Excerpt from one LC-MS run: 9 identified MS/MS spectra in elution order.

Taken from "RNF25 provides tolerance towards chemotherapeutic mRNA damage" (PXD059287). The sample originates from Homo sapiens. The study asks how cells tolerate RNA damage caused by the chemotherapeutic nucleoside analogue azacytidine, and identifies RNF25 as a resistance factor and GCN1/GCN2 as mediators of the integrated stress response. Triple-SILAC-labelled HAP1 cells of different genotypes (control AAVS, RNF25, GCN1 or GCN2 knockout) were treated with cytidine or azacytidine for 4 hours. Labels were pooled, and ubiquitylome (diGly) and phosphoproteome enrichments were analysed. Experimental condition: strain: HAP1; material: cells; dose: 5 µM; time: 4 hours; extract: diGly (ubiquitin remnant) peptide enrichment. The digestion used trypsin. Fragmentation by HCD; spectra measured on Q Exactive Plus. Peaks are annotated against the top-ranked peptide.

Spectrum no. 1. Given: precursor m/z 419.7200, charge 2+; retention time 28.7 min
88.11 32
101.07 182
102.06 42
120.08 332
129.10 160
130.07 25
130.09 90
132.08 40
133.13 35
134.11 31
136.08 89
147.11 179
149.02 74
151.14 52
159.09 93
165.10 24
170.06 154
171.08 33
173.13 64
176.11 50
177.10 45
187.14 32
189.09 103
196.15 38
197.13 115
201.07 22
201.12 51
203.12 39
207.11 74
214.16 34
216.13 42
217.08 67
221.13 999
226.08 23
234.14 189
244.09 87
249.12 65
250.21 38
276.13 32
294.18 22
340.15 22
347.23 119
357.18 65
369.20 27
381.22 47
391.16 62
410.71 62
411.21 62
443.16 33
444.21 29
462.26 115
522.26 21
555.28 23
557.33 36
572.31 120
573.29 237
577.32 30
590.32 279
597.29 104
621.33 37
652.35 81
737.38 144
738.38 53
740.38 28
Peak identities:
101.07: immonium Q
120.08: immonium F
129.10: y1-H2O
130.09: y1-NH3
147.11: y1
173.13: internal LS-CO
201.12: internal LS
216.13: y2-H2O
221.13: a2
234.14: y2
244.09: internal QD
249.12: b2
276.13: internal FQ
347.23: y3
357.18: internal QDL
369.20: y6 2+
391.16: internal FQD
410.71: precursor-H2O 2+
411.21: precursor-NH3 2+
444.21: internal QDLS
462.26: y4
572.31: y5-H2O
573.29: y5-NH3
590.32: y5
737.38: y6
Leading candidate: TFQDLSK
P(correct): 99%

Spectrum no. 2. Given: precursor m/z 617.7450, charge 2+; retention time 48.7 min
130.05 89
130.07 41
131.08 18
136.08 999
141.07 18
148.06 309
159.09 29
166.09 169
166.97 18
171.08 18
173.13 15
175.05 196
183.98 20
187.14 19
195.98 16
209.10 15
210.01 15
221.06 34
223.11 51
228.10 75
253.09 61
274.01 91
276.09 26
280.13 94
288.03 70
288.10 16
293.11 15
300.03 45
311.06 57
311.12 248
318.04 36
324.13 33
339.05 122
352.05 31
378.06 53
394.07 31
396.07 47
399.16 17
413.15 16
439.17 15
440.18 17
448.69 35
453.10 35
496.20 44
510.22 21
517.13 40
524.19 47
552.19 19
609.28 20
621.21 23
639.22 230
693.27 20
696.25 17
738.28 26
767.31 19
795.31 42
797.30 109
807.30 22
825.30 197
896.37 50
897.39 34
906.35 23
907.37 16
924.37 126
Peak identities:
130.05: y1-H2O
136.08: immonium Y
148.06: y1
159.09: immonium W
209.10: internal AH
253.09: internal HD
288.10: a2
293.11: y2-H2O
311.12: y2
324.13: internal AHD
413.15: b6 2+
439.17: internal HDW
496.20: a4
524.19: b4
552.19: internal C[+125.0477]AHD
621.21: b5-H2O
639.22: b5
797.30: a6
807.30: b6-H2O
825.30: b6
896.37: a7
924.37: b7
Leading candidate: SC[+125.0477]AHDWVYE
P(correct): 90%

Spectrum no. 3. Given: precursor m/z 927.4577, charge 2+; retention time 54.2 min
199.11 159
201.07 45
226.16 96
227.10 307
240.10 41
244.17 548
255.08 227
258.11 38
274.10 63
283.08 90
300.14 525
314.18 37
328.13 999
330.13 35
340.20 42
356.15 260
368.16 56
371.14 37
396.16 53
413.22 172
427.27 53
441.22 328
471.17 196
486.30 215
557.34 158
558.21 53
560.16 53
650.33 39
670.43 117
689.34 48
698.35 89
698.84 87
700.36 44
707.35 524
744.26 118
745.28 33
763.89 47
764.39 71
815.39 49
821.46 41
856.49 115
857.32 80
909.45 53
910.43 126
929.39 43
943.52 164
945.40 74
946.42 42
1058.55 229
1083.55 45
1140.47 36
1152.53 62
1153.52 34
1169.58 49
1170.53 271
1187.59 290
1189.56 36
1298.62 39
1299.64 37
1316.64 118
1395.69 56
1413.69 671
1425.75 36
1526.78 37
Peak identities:
199.11: internal PE-CO
201.07: a1
226.16: y2-H2O
227.10: internal PE
244.17: y2
274.10: internal SGE
300.14: a2
314.18: internal AK[+114.0429]
328.13: b2
340.20: internal K[+114.0429]P
356.15: internal PEE
413.22: a3
427.27: internal LAK[+114.0429]
441.22: b3
471.17: internal PEED
486.30: y3
557.34: y4
558.21: internal PEEDS
670.43: y5
698.84: y12-NH3 2+
707.35: y12 2+
763.89: y13 2+
764.39: y13 2+ iso1
856.49: y7
943.52: y8
1058.55: y9
1169.58: y10-H2O
1187.59: y10
1298.62: y11-H2O
1316.64: y11
1395.69: y12-H2O
1413.69: y12
1526.78: y13
Leading candidate: C[+125.0477]VLPEEDSGELAK[+114.0429]PK
P(correct): 90%

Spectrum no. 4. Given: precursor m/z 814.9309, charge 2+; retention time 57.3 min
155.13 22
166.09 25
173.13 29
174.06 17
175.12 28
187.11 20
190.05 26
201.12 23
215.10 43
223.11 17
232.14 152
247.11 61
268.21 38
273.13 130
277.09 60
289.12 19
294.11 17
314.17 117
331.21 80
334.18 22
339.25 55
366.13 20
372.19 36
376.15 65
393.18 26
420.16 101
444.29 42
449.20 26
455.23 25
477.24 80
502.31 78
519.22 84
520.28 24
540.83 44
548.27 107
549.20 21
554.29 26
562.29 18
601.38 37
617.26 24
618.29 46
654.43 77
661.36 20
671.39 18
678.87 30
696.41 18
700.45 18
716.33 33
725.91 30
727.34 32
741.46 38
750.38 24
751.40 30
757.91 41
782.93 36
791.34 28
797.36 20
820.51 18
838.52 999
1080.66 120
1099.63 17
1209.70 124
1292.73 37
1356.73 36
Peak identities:
174.06: b1
175.12: y1
232.14: y2
247.11: internal VM(ox)
273.13: b2
277.09: internal M(ox)E
331.21: y3
372.19: internal EK(gg)
376.15: internal VM(ox)E
420.16: b3
444.29: y4
519.22: internal M(ox)EK(gg)
540.83: y9 2+
549.20: b4
618.29: internal VM(ox)EK(gg)
654.43: y6
678.87: y11 2+
727.34: b5-CH4SO
741.46: y7
782.93: precursor-CH4SO 2+
791.34: b5
838.52: y8
1080.66: y9
1209.70: y10
1292.73: y11-CH4SO
1356.73: y11
Leading candidate: (ac)-MVM(ox)EK(gg)PSPLLVGR
P(correct): 99%

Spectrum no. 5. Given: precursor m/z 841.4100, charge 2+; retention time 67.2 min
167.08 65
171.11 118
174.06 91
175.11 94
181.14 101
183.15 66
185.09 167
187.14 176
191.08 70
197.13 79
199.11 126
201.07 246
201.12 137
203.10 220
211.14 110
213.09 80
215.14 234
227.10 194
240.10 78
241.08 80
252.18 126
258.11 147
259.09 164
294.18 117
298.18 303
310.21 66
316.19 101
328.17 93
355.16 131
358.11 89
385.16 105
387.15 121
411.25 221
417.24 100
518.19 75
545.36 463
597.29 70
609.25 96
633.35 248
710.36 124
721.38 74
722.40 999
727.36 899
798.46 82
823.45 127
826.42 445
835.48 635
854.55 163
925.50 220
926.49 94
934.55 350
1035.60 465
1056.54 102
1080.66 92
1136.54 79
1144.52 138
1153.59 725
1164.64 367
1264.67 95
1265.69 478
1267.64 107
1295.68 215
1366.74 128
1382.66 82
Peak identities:
171.11: b2
310.21: internal VPL
328.17: internal PMV
609.25: b6-NH3
727.36: y5
826.42: y6
925.50: y7
1056.54: y8
1153.59: y9
1267.64: y10
1382.66: y11
Leading candidate: GIEDNPMVVPLC[+125.0477]NR
P(correct): 90%

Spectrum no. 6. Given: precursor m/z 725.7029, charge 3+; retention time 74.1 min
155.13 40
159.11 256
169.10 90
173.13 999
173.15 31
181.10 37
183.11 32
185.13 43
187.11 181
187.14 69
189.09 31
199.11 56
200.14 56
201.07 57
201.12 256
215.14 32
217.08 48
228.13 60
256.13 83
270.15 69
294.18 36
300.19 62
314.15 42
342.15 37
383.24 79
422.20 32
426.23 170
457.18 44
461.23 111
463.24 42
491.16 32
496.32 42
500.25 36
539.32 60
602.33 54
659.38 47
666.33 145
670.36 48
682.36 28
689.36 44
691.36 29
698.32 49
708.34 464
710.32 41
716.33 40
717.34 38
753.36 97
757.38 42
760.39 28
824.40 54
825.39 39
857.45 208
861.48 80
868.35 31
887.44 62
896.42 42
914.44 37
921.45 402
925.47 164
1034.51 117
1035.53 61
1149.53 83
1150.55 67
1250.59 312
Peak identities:
159.11: a2
169.10: b2-H2O
187.11: b2
256.13: internal PAS
300.19: b3
422.20: y3
426.23: internal PTIN
461.23: y8 2+
500.25: internal PASPF
539.32: internal PTINI
602.33: y5-CH4SO
666.33: y5
689.36: y6-CH4SO
698.32: b6-H2O
716.33: b6
753.36: y6
824.40: y7
857.45: y8-CH4SO
896.42: b8-H2O
914.44: b8
921.45: y8
1035.53: y18-H2O 2+
Leading candidate: SVLC[+125.0477]STPTINIPASPFM[+15.9949]QK
P(correct): 90%

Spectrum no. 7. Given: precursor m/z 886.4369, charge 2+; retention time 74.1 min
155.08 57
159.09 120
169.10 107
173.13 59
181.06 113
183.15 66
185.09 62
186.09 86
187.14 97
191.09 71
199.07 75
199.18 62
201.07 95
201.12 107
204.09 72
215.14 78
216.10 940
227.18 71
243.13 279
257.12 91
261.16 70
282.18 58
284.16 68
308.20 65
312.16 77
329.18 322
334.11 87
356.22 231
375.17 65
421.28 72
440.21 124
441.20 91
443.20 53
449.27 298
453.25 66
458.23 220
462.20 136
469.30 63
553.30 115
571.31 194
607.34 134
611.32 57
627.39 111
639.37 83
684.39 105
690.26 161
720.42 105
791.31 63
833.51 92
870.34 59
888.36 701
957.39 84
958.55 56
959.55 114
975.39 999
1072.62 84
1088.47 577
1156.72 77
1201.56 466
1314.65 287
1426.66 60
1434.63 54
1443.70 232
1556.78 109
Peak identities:
173.13: internal IS-CO
185.09: internal SP
199.07: b2-NH3
199.18: internal LL-CO
201.12: internal IS
215.14: internal LE-CO
216.10: b2
227.18: internal LL
243.13: internal LE
312.16: b3-NH3
329.18: b3
356.22: internal LEL
375.17: y2
440.21: b4-H2O
441.20: b4-NH3
458.23: b4
462.20: y3
469.30: internal LELL
553.30: b5-H2O
571.31: b5
684.39: b6
690.26: y4
791.31: y5
870.34: y6-H2O
888.36: y6
957.39: y7-H2O
975.39: y7
1088.47: y8
1201.56: y9
1314.65: y10
1426.66: y11-NH3
1443.70: y11
1556.78: y12
Leading candidate: SQLELLISPTC[+125.0477]SC[+125.0477]K
P(correct): 90%

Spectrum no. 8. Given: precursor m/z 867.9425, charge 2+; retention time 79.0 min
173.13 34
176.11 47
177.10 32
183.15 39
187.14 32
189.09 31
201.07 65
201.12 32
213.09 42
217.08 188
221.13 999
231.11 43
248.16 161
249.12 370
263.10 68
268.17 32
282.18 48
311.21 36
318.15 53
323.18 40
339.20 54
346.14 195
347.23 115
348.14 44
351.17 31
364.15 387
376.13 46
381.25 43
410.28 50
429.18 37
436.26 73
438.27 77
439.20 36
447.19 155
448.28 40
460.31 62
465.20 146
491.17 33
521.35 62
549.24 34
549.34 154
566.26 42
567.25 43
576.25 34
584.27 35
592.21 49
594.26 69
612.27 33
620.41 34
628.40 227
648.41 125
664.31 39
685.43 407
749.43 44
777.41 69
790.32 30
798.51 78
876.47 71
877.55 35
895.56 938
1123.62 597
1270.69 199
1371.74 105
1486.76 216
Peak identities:
173.13: internal VT-CO
189.09: internal DT-CO
201.12: internal VT
217.08: internal DT
221.13: a2
231.11: b2-H2O
248.16: y2
249.12: b2
263.10: internal FD
268.17: internal PLG
282.18: internal PAL
339.20: internal LGPA
346.14: b3-H2O
347.23: y3
348.14: internal FC[+125.0477]-CO
364.15: b3
376.13: internal FC[+125.0477]
381.25: internal PALV
436.26: internal PLGPA
439.20: internal C[+125.0477]PL
447.19: b4-H2O
448.28: y9 2+
460.31: y4
465.20: b4
549.34: internal PLGPAL
584.27: a5
592.21: internal DTFC[+125.0477]
594.26: b5-H2O
612.27: b5
628.40: y6
685.43: y7
798.51: y8
877.55: y9-H2O
895.56: y9
1123.62: y10
1270.69: y11
1371.74: y12
1486.76: y13
Leading candidate: TFDTFC[+125.0477]PLGPALVTK
P(correct): 90%

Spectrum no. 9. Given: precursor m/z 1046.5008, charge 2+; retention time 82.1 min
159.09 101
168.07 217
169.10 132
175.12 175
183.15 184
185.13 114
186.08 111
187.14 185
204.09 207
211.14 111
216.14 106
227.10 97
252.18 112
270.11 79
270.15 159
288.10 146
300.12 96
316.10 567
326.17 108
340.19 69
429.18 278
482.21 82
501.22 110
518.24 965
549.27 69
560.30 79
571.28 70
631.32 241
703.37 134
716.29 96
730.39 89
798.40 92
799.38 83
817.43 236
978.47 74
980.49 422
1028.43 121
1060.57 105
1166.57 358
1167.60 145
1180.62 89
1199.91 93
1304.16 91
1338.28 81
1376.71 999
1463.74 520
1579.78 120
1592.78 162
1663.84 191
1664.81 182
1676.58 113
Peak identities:
159.09: immonium W
175.12: y1
183.15: internal PL-CO
185.13: internal IA
211.14: internal PL
288.10: a2
316.10: b2
429.18: b3
482.21: b4-H2O
501.22: y4-NH3
518.24: y4
631.32: y5
716.29: b6
730.39: y6
817.43: y7
980.49: y8
1166.57: y9
1376.71: y11
1463.74: y12
1592.78: y13
Leading candidate: SC[+125.0477]IAESPLWYSVIPMDR
P(correct): 90%